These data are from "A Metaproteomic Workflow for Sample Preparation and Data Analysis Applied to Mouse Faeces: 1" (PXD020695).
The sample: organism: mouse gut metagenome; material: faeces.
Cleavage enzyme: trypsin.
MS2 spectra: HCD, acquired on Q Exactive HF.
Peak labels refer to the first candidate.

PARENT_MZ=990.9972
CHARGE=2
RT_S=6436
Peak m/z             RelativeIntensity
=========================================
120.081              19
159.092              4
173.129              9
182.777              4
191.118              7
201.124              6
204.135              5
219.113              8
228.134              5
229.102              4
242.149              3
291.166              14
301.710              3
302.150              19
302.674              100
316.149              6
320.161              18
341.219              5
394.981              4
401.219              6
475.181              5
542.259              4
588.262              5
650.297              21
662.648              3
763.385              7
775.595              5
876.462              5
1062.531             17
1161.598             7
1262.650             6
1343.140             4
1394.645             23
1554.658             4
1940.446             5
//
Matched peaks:
- 120.081: imm. F
- 173.129: internal-TV-28
- 191.118: a2
- 201.124: internal-TV
- 204.135: y2
- 219.113: b2
- 291.166: y3
- 302.150: b3-18
- 316.149: internal-TVD
- 320.161: b3
- 401.219: b4-18
- 650.297: y6
- 763.385: y7
- 876.462: y8
- 1062.531: y10
- 1161.598: y11
- 1262.650: y12
Shortlist:
1. AFTVDGQTVADLITEESGK (99%)
Molecular formula: C85H137N21O33
Error: +5.6 ppm
Share of listed intensity explained: 49%
Bond coverage: 10 of 18
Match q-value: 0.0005
Stretches of unproven order: A1-F2, V4-Q7, A10-D11, T14-E16, G18-K19